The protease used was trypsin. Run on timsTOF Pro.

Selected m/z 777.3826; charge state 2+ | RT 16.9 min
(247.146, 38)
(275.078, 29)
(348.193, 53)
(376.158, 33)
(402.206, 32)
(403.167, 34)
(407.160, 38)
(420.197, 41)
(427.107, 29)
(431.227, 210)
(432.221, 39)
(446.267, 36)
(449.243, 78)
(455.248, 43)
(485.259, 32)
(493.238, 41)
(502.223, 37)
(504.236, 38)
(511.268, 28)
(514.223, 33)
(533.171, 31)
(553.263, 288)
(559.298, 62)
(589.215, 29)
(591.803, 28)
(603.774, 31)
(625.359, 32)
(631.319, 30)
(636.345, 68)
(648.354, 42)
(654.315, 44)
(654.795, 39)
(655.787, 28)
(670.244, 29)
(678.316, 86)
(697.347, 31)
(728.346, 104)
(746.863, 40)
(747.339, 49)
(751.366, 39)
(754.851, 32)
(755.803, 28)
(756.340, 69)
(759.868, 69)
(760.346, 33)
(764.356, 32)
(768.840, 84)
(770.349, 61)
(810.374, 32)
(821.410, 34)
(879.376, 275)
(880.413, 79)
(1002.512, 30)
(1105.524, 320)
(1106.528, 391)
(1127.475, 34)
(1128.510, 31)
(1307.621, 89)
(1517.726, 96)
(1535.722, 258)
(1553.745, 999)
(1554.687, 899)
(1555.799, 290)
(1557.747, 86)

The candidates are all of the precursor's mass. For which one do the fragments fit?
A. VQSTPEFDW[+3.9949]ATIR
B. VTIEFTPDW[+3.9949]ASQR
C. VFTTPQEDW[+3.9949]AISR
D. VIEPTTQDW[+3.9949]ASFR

Answer C: VFTTPQEDW[+3.9949]AISR. For the b and y ions, the match counts are 0 for A, 0 for B, 11 for C and 0 for D.

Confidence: 90%
Fragment assignments: 446.267 (y4) | 636.345 (y5) | 751.366 (y6) | 880.413 (y7) | 1105.524 (y9) | 553.263 (y9++) | 1307.621 (y11) | 654.315 (y11++) | 247.146 (b2) | 348.193 (b3) | 449.243 (b4) | 431.227 (b4-H2O) | 1106.528 (y9 isotope)